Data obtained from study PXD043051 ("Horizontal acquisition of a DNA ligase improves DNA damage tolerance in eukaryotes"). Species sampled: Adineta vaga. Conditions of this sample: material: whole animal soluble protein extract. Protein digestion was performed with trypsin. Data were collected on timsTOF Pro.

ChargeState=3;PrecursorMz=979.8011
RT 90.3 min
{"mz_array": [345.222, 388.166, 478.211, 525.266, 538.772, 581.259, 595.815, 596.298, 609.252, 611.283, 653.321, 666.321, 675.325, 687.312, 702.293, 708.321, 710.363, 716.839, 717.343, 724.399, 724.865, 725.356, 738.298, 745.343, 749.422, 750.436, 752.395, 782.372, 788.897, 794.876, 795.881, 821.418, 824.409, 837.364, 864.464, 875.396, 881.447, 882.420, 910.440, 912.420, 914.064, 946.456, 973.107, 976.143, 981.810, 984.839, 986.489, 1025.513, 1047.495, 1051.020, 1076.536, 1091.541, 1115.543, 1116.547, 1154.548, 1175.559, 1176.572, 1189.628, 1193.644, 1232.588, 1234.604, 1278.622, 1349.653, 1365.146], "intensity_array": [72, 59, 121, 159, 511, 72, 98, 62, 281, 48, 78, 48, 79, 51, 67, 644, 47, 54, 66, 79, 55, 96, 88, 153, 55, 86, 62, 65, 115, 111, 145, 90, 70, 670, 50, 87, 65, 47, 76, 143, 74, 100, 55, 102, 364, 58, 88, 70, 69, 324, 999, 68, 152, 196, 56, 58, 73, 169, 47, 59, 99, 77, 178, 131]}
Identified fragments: y(3) (345.222), y(7) (749.422), y(8) (864.464), y(10) (1076.536), y(10)^2 (538.772), y(12) (1349.653), y(12)^2 (675.325), y(13)^2 (724.865), y(15)^2 (788.897), y(20)^2 (1051.020), y(21)^2 (1115.543), b(4) (478.211), b(5) (609.252), b(6) (708.321), b(7) (837.364), b(9) (1047.495), b(10) (1175.559), b(11) (1232.588), y(12)-H2O^2 (666.321), a(5) (581.259), int PIQGE (525.266), b(10) iso1 (1176.572)
Assignment: VC(+57.02)AFMVEPIQGEAGVC(+71.04)VPDDGYLAGIR (fair)
Neutral mass: 2936.381 Da